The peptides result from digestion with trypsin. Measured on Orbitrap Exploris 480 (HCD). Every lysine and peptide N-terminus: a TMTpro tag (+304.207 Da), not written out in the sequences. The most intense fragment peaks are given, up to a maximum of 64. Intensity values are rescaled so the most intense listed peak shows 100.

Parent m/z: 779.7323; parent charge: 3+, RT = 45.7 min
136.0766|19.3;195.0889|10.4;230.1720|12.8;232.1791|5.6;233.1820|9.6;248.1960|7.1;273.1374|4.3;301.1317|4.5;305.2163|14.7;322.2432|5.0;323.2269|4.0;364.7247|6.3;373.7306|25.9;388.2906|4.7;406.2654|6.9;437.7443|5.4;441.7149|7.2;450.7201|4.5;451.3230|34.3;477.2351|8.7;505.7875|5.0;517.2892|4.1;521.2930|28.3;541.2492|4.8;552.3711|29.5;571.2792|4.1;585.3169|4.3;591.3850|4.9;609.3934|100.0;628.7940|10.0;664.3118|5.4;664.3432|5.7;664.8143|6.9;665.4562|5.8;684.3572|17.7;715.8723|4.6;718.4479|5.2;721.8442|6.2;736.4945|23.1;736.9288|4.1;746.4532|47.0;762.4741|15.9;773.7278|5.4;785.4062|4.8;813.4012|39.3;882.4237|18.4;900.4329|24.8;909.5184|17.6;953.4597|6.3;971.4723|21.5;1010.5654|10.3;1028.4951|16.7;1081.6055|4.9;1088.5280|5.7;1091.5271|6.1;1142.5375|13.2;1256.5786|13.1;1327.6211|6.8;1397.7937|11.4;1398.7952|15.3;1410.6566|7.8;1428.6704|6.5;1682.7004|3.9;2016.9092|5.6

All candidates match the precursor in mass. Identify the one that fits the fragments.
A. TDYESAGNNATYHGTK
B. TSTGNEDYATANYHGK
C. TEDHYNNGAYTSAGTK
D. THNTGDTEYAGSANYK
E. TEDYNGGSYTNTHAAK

Candidate A. For the b and y ions, the match counts are 20 for A, 2 for B, 4 for C, 2 for D and 3 for E.

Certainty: 99%
Interpreted peaks: 136.0766 -> Imm-Y, 195.0889 -> internal HG, 273.1374 -> internal YH-28, 301.1317 -> internal YH, 305.2163 -> tag ion, 364.7247 -> y4-18(2+), 373.7306 -> y4(2+), 406.2654 -> b1, 451.3230 -> y1, 505.7875 -> y6(2+), 521.2930 -> b2, 552.3711 -> y2, 591.3850 -> y3-18, 609.3934 -> y3, 684.3572 -> b3, 746.4532 -> y4, 773.7278 -> p-18(3+), 785.4062 -> a4, 813.4012 -> b4, 882.4237 -> b5-18, 900.4329 -> b5, 909.5184 -> y5, 953.4597 -> b6-18, 971.4723 -> b6, 1010.5654 -> y6, 1028.4951 -> b7, 1081.6055 -> y7, 1142.5375 -> b8, 1256.5786 -> b9, 1327.6211 -> b10, 1410.6566 -> b11-18, 1428.6704 -> b11